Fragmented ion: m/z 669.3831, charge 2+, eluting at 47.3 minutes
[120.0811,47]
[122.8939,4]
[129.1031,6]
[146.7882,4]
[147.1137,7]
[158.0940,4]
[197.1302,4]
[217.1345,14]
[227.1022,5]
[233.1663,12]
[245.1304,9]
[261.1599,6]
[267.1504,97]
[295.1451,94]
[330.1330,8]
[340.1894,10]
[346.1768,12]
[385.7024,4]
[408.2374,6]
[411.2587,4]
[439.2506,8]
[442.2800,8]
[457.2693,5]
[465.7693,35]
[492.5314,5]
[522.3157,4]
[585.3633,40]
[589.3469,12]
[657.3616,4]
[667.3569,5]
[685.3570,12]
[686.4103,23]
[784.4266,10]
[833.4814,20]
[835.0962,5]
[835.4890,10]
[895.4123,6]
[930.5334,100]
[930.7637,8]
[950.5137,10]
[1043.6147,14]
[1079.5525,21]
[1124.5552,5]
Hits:
- FFLPFTPELVK, very high, 99%
Modified residues: none | Chemical formula: C69H100N12O15 | Monoisotopic mass: 1336.7431 Da | Precursor error: +6.4 ppm | Intensity explained: 79% | Bonds covered: 6 of 10 | From protein: 4Fe-4S ferredoxin-type domain-containing protein (SAMN02745219_02390, A0A1M6IPT0) | Protein positions: 64-74 | Precursor neutral mass: 1336.752 Da | Order taken from the database: P7-V10
Fragment assignments:
[120.0811,47] = imm. F
[122.8939,4] = n/a
[129.1031,6] = y1-H2O
[146.7882,4] = n/a
[147.1137,7] = y1
[158.0940,4] = n/a
[197.1302,4] = n/a
[217.1345,14] = internal-PF-CO
[227.1022,5] = internal-PE
[233.1663,12] = internal-FL-CO
[245.1304,9] = internal-PF
[261.1599,6] = internal-FL
[267.1504,97] = a2
[295.1451,94] = b2
[330.1330,8] = n/a
[340.1894,10] = internal-PEL
[346.1768,12] = internal-PFT
[385.7024,4] = n/a
[408.2374,6] = y7-H2O^2
[411.2587,4] = n/a
[439.2506,8] = n/a
[442.2800,8] = n/a
[457.2693,5] = n/a
[465.7693,35] = y8^2
[492.5314,5] = n/a
[522.3157,4] = y9^2
[585.3633,40] = y5
[589.3469,12] = n/a
[657.3616,4] = n/a
[667.3569,5] = n/a
[685.3570,12] = internal-PFTPEL
[686.4103,23] = y6
[784.4266,10] = n/a
[833.4814,20] = y7
[835.0962,5] = n/a
[835.4890,10] = n/a
[895.4123,6] = n/a
[930.5334,100] = y8
[930.7637,8] = n/a
[950.5137,10] = n/a
[1043.6147,14] = y9
[1079.5525,21] = n/a
[1124.5552,5] = n/a

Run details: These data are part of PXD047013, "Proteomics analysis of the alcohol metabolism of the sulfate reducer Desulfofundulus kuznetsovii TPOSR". organism=Desulfofundulus sp. TPOSR. Sample details: strain: TPOSR (DSM 110707); genome: GCF_011393055.1; material: cells; treatment: lactate (20 mM) as electron donor; time: mid-exponential phase. Cleavage enzyme: trypsin. Which instrument and fragmentation? Orbitrap Exploris 480 and HCD.